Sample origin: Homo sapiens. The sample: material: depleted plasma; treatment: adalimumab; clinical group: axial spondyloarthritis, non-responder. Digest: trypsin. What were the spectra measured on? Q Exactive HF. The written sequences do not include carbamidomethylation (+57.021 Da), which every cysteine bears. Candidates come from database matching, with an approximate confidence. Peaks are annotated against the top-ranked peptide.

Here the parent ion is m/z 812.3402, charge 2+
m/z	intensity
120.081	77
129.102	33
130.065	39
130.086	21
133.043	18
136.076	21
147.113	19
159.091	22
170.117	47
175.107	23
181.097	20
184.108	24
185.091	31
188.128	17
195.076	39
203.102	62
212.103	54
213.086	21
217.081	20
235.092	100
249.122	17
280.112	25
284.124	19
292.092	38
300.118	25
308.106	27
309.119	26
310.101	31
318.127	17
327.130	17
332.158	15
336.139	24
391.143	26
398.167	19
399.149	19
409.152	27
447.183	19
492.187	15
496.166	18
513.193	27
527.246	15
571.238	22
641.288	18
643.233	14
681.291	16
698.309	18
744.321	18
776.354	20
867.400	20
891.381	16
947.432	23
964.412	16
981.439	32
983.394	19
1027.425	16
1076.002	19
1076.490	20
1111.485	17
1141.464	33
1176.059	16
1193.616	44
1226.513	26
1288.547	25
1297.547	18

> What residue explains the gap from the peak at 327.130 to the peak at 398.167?
A residue mass of 71.037, that of alanine (A), matches the observed gap of 71.037.

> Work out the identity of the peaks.
235.092: y2 +TD
336.139: y3 +T
643.233: y5 +CF
983.394: y8 +GPW
1111.485: y9 +K
1226.513: y10 +D
1297.547: y11 +A
212.103: b2 +NP
327.130: b3 +D
398.167: b4 +A
513.193: b5 +D
641.288: b6 +K
698.309: b7 +G
981.439: b9 +PW
1141.464: b10 +C
571.238: b10 2+
1288.547: b11 +F
217.081: y2-H2O
318.127: y3-H2O
195.076: b2-NH3
309.119: b3-H2O
310.101: b3-NH3
496.166: b5-NH3
964.412: b9-NH3
184.108: a2
175.107: int TT-CO
185.091: int PD-CO
203.102: int TT
213.086: int PD
249.122: int FT
280.112: int CF-CO
284.124: int PDA
308.106: int CF
391.143: int CFT-H2O
399.149: int PDAD
409.152: int CFT
527.246: int PDADK
120.081: immonium F
133.043: immonium C(cam)
159.091: immonium W

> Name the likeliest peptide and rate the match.
NPDADKGPWCFTTD (0.99)